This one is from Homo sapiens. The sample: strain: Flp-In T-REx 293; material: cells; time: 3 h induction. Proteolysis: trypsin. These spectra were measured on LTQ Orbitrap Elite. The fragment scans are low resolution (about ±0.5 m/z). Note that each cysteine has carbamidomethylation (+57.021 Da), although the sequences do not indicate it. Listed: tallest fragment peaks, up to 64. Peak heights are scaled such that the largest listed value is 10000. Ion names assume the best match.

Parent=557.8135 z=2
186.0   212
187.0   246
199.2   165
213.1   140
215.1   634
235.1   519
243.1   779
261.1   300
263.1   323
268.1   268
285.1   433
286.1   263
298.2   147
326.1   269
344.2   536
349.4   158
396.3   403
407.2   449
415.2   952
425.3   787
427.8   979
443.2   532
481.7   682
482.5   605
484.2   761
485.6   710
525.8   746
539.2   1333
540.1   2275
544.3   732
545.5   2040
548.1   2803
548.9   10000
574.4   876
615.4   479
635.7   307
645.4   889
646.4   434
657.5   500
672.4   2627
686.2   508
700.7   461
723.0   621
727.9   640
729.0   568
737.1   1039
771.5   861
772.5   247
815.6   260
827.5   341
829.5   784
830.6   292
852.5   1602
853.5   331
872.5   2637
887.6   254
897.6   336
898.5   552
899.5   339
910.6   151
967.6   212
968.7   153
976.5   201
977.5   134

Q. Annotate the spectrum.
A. 268.1 = y2, 615.4 = y5, 672.4 = y6, 771.5 = y7, 872.5 = y8, 344.2 = b3, 443.2 = b4, 427.8 = y8-H2O^2, 326.1 = b3-H2O, 425.3 = b4-H2O, 829.5 = b8-H2O, 415.2 = y3 or a4, 548.9 = precursor-H2O^2, 772.5 = y7 13C, 830.6 = b8-H2O 13C

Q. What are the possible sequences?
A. LETVGSIFSR(+6) (0.99)

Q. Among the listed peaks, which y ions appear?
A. y2, y5, y6, y7 and y8.